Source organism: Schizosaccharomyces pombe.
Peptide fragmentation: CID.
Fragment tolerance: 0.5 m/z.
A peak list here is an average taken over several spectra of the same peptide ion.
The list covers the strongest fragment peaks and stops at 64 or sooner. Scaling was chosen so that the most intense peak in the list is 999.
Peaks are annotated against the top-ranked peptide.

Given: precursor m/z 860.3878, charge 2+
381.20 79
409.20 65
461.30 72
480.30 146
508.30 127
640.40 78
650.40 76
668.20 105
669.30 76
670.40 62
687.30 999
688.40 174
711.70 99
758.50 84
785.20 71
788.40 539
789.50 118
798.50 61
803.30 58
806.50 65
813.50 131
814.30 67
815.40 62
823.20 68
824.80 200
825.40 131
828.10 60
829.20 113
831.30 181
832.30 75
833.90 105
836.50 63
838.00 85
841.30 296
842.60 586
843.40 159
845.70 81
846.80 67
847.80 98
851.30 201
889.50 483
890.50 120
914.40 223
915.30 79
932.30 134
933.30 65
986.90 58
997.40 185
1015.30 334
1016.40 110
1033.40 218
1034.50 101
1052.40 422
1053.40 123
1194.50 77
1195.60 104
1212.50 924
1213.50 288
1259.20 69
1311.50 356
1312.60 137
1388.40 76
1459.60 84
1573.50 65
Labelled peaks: 461.30 y_4, 687.30 y_6 +PE, 788.40 y_7 +T, 889.50 y_8 +T, 1052.40 y_9 +Y, 1212.50 y_10 +C(cam), 1311.50 y_11 +V, 758.50 y_13++ +GF, 409.20 b_4, 508.30 b_5 +V, 668.20 b_6 +C(cam), 831.30 b_7 +Y, 932.30 b_8 +T, 1033.40 b_9 +T, 1388.40 b_12 +PEE, 1459.60 b_13 +A, 1573.50 b_14 +N, 1194.50 y_10-H2O, 650.40 b_6-H2O, 813.50 b_7-H2O, 914.40 b_8-H2O, 1015.30 b_9-H2O, 381.20 a_4, 480.30 a_5, 640.40 a_6, 803.30 a_7, 851.30 precursor-H2O++, 688.40 y_6 M+1, 789.50 y_7 M+1, 832.30 b_7 M+1, 890.50 y_8 M+1, 915.30 b_8-H2O M+1, 933.30 b_8 M+1, 1016.40 b_9-H2O M+1, 1034.50 b_9 M+1, 1053.40 y_9 M+1, 1213.50 y_10 M+1, 1312.60 y_11 M+1
Possible peptides:
- GFGFVC(cam)YTTPEEANK (prob. 0.99)
Modified residues: carbamidomethylation on C6 | Calculated monoisotopic mass: 1718.7610 Da | Intensity explained: 71%